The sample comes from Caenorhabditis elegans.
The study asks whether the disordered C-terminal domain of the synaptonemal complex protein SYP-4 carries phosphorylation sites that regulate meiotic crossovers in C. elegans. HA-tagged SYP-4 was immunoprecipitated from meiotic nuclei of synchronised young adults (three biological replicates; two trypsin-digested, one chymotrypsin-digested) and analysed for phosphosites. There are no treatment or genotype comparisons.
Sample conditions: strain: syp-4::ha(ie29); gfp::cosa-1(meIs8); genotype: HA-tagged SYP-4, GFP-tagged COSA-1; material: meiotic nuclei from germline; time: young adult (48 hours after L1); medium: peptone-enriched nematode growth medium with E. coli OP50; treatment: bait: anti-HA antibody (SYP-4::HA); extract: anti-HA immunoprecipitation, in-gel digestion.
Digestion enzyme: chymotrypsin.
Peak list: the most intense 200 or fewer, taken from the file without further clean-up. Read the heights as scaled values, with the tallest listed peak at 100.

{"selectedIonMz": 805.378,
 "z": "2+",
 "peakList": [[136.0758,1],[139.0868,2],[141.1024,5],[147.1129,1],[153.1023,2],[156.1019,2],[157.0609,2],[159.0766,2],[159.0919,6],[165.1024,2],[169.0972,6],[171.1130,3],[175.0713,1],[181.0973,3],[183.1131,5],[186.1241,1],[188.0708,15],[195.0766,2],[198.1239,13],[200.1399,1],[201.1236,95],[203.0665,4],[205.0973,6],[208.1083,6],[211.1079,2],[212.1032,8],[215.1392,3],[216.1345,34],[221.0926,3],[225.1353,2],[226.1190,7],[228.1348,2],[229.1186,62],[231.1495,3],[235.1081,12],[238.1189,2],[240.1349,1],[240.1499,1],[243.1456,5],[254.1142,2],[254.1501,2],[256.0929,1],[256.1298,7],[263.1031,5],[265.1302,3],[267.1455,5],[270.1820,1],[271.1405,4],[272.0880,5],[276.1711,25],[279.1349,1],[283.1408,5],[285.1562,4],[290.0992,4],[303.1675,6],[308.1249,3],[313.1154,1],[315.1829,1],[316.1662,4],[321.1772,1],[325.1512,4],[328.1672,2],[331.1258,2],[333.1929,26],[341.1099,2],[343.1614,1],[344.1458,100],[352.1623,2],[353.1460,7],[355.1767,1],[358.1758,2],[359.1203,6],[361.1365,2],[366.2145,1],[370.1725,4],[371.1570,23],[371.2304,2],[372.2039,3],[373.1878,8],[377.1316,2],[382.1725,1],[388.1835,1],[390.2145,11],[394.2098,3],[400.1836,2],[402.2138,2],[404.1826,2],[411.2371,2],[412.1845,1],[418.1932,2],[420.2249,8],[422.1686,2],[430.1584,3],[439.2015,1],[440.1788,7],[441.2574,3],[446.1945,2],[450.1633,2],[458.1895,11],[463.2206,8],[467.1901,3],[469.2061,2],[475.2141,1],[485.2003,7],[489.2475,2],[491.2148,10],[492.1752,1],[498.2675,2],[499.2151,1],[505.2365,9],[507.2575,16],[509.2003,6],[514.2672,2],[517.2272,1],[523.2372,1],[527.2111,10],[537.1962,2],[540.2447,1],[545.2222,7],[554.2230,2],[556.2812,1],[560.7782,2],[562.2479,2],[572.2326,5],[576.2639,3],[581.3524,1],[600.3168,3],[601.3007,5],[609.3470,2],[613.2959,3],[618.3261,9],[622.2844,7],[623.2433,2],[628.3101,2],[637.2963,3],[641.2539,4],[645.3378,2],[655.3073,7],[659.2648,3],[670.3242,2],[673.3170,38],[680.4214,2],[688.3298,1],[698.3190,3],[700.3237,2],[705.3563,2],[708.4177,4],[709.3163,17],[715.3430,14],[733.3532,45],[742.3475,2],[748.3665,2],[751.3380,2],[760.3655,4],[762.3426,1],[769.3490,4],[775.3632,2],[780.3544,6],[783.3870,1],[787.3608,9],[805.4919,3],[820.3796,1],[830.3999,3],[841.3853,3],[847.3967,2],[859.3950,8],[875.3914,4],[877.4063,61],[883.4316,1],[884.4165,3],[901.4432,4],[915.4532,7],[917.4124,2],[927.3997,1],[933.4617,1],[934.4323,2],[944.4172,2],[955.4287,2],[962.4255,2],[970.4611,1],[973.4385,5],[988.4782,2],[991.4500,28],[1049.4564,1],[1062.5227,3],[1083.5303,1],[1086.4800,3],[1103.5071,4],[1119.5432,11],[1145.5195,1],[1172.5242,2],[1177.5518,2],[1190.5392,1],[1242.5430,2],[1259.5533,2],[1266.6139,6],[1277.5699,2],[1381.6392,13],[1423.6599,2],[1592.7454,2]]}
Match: DLDFKNPASDSSKW
Probability: 0.99
PTMs: none
Calculated monoisotopic mass: 1608.7420 Da
Precursor neutral mass: 1608.741 Da
Ions assigned:
* 141.10 = internal PA-CO
* 157.06 = internal SS-H2O
* 159.08 = internal AS
* 159.09 = imm(W)
* 169.10 = internal PA
* 175.07 = internal SS
* 198.12 = internal SK-H2O
* 201.12 = a2
* 203.07 = internal SD
* 205.10 = y1
* 211.11 = b2-H2O
* 212.10 = internal NP
* 216.13 = internal SK
* 229.12 = b2
* 235.11 = internal DF-CO
* 238.12 = internal PAS-H2O
* 243.15 = internal KN
* 256.13 = internal PAS
* 263.10 = internal DF
* 272.09 = internal SDS-H2O
* 276.17 = internal FK
* 283.14 = internal NPA
* 285.16 = internal SSK-H2O
* 290.10 = internal SDS
* 303.17 = internal SSK
* 315.18 = y2-H2O
* 316.17 = y2-NH3
* 333.19 = y2
* 344.15 = b3
* 361.14 = internal ASDS
* 370.17 = internal NPAS
* 371.16 = internal PASD
* 377.13 = internal SDSS
* 390.21 = internal FKN
* 402.21 = y3-H2O
* 411.24 = internal KNPA
* 418.19 = internal DSSK
* 420.22 = y3
* 458.19 = internal PASDS
* 463.22 = a4
* 489.25 = y4-H2O
* 491.21 = b4
* 507.26 = y4
* 545.22 = internal PASDSS
* 601.30 = b5-H2O
* 622.28 = y5
* 705.36 = a6
* 709.32 = y6
* 715.34 = b6-H2O
* 733.35 = b6
* 762.34 = y7-H2O
* 780.35 = y7
* 830.40 = b7
* 859.40 = y8-H2O
* 877.41 = y8
* 883.43 = b8-H2O
* 884.42 = b8-NH3
* 901.44 = b8
* 970.46 = b9-H2O
* 973.44 = y9-H2O
* 988.48 = b9
* 991.45 = y9
* 1086.48 = b10-NH3
* 1103.51 = b10
* 1119.54 = y10
* 1172.52 = b11-H2O
* 1190.54 = b11
* 1259.55 = b12-H2O
* 1266.61 = y11
* 1277.57 = b12
* 1381.64 = y12